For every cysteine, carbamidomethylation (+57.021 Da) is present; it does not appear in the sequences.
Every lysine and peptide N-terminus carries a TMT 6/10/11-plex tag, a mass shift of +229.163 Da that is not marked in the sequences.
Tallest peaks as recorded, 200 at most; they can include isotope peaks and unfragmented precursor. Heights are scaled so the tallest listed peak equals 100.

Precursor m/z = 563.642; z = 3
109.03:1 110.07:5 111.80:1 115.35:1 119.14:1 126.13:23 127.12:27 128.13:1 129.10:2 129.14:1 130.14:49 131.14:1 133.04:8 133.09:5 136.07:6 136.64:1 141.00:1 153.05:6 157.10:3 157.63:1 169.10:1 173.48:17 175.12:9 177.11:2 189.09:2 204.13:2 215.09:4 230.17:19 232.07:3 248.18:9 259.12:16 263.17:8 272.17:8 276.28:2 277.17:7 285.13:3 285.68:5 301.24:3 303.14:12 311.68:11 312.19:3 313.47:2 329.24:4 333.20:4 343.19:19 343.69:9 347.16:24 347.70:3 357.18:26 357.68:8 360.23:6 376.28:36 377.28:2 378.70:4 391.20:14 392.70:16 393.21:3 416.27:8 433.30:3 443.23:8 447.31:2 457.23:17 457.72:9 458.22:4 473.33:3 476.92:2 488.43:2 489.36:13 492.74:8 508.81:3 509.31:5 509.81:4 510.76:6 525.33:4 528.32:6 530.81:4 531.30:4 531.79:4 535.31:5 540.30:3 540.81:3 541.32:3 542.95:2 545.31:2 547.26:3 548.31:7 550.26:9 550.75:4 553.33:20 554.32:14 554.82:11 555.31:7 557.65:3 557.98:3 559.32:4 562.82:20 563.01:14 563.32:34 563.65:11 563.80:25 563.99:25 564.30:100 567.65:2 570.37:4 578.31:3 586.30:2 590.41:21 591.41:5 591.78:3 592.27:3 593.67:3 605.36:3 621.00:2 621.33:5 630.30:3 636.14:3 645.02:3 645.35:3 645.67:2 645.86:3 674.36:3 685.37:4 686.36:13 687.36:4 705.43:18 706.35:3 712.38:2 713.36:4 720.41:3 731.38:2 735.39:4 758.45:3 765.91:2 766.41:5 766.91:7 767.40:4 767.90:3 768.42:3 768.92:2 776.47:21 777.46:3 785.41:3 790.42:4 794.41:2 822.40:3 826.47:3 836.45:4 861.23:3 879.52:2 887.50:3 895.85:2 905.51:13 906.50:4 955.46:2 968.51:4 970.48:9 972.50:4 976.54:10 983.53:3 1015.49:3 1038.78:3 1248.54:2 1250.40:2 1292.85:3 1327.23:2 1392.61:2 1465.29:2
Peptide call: VSHCAEADTLK [very strong, 99%]
PTMs: only the fixed ones
Molecular formula: C66[13C]8H123N17[15N]2O23S
Theoretical neutral mass: 1687.8969 Da
Matched intensity: 36%
Backbone bonds with an ion: 10 of 10
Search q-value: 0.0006
Protein: Pherophorin domain-containing protein (CHLRE_14g612633v5, A0A2K3CXE4)
Precursor neutral mass: 1687.904 Da
Specificity: one end was not made by the enzyme
Order not shown by the fragments: none
Peaks accounted for:
reporter ion: 130.14
y1+: 376.28
reporter ion: 127.12
b4++: 357.18
reporter ion: 126.13
y3+: 590.41
y5+: 776.47
b3+: 553.33
tag ion: 230.17
y4+: 705.43
b6++: 457.23
b5++: 392.70
y6+: 905.51
y2+: 489.36
y7+: 976.54
b8++: 550.26
b6++ isotope: 457.72
b7++: 492.74
b4++ isotope: 357.68
immonium C(cam): 133.04
b2+: 416.27
b3++: 277.17
immonium H: 110.07
b3-H2O+: 535.31
y3+ isotope: 591.41
b1+: 329.24
a3+: 525.33
b6++ 2nd isotope: 458.22
b4+: 713.36
b9-H2O++: 591.78
y6-H2O+: 887.50
a1+: 301.24
b5++ isotope: 393.21
y5-H2O+: 758.45
y1+ isotope: 377.28
reporter ion: 128.13
reporter ion: 129.14
reporter ion: 131.14

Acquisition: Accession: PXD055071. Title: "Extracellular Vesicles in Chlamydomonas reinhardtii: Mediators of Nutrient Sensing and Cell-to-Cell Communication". The sample derives from Chlamydomonas reinhardtii. Experimental condition: material: extracellular vesicles from culture medium. The peptides come from proteins digested with trypsin. Acquired on Orbitrap Fusion with HCD.